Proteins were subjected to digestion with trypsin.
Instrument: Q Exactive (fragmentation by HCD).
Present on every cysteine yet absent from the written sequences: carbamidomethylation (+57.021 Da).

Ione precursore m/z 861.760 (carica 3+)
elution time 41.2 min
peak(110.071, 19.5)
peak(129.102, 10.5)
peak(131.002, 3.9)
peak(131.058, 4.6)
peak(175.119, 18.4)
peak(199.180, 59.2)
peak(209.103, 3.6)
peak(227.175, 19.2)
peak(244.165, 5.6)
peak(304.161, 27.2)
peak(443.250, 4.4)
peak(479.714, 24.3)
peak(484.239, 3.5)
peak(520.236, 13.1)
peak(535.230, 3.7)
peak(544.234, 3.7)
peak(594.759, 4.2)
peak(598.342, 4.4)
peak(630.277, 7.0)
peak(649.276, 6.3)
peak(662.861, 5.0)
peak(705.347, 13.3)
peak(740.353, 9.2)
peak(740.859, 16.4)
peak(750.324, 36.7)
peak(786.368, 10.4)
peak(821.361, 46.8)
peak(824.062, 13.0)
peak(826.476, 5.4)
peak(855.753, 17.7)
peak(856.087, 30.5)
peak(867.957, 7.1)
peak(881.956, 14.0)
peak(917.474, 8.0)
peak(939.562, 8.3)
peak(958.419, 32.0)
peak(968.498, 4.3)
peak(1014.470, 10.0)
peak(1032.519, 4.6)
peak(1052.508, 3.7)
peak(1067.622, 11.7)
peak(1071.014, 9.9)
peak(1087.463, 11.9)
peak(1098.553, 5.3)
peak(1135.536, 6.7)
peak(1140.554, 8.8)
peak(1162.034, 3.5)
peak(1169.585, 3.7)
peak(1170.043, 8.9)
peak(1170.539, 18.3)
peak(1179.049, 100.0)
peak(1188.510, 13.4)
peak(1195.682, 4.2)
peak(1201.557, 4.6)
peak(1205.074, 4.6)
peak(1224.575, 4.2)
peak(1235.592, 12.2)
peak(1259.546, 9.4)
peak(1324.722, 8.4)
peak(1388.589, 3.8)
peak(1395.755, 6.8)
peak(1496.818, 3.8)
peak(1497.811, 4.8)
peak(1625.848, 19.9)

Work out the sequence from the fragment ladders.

Taking the precursor at m/z 861.760 with its charge of 3+, we get a neutral mass of 2582.258 Da.

y series, reading in from the C-terminus, initial value water plus a proton (19.018):
y1 175.119: +156.101 = R
y2 304.161: +129.042 = E
y4 520.236: +216.075 = possibly D + T, or E + S (order not shown)
y5 649.276: +129.040 = E
y6 750.324: +101.048 = T
y7 821.361: +71.037 = A
y8 958.419: +137.058 = H
y9 1087.463: +129.044 = E
y10 1188.510: +101.047 = T
y11 1259.546: +71.036 = A
y12 1388.589: +129.043 = E
Spacing between the final y ion and MH+: 1194.68 = a stretch that the mass alone does not identify

b ladder, read from the N-terminal end, beginning with a proton (1.007):
b2 227.175: +226.168 = possibly L/I + L/I
b4 443.250: +216.075 = possibly D + T, or E + S (order not shown)
b 826.476: +383.226 = a stretch that the mass alone does not identify
b 939.562: +113.086 = L/I
b 1067.622: +128.060 = Q
b 1195.682: +128.060 = Q
b 1324.722: +129.040 = E
b 1395.755: +71.033 = A
b 1625.848: +230.093 = possibly E + T, or M + V (order not shown)

These singly charged ions give only part of the sequence: <226.168><216.075><383.226>LQQEATEHATE<216.075>ER. Each L may be isoleucine.

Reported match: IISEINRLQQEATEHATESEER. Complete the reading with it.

- II: calculated 226.168, observed 226.168
- SE: calculated 216.075, observed 216.075
- INR: calculated 383.228, observed 383.226
- SE: calculated 216.075, observed 216.075
The peptide's calculated mass is 2582.257 Da.

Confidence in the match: 99%
Peak assignments:
* 110.071 = immonium H
* 175.119 = y1
* 199.180 = a2
* 209.103 = int. HA
* 227.175 = b2
* 304.161 = y2
* 443.250 = b4
* 479.714 = y8++
* 520.236 = y4
* 535.230 = y9-H2O++
* 544.234 = y9++
* 594.759 = y10++
* 598.342 = b10++
* 630.277 = y11++
* 649.276 = y5
* 662.861 = b11++
* 750.324 = y6
* 786.368 = y20+++
* 821.361 = y7
* 824.062 = y21+++
* 826.476 = b7
* 855.753 = precursor-H2O+++
* 856.087 = precursor-NH3+++
* 881.956 = b15++
* 917.474 = b16++
* 939.562 = b8
* 958.419 = y8
* 1014.470 = y17++
* 1032.519 = b18++
* 1067.622 = b9
* 1071.014 = y18++
* 1087.463 = y9
* 1135.536 = y19++
* 1140.554 = b20++
* 1170.043 = y20-H2O++
* 1170.539 = y20-NH3++
* 1179.049 = y20++
* 1188.510 = y10
* 1195.682 = b10
* 1205.074 = b21++
* 1235.592 = y21++
* 1259.546 = y11
* 1324.722 = b11
* 1388.589 = y12
* 1395.755 = b12
* 1625.848 = b14